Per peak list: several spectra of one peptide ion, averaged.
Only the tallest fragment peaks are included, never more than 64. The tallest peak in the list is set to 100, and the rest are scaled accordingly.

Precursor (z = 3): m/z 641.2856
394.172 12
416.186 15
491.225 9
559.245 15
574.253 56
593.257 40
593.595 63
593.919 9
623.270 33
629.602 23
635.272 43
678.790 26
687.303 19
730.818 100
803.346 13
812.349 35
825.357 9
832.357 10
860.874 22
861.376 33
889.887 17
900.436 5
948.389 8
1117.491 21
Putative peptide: GSGPYSQQGLDGHFSNDR
How sure: 90%
Other contenders: none in contention
Formula: C80H116N26O30; Order not shown by the fragments: G1-S2, G9-D11, G12-R18
Assignments: 559.245: y10^2 | 574.253: y15^3 | 593.257: y16^3 | 593.595: y16^3 M+1 | 623.270: y11^2 | 635.272: prec-H2O^3 | 678.790: y12-NH3^2 | 687.303: y12^2 | 730.818: y13^2 | 803.346: y14-H2O^2 | 812.349: y14^2 | 832.357: y7 | 860.874: y15^2 | 861.376: y15^2 M+1 | 1117.491: y10

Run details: The biological source of the sample is Zea mays. How were the ions fragmented? By CID.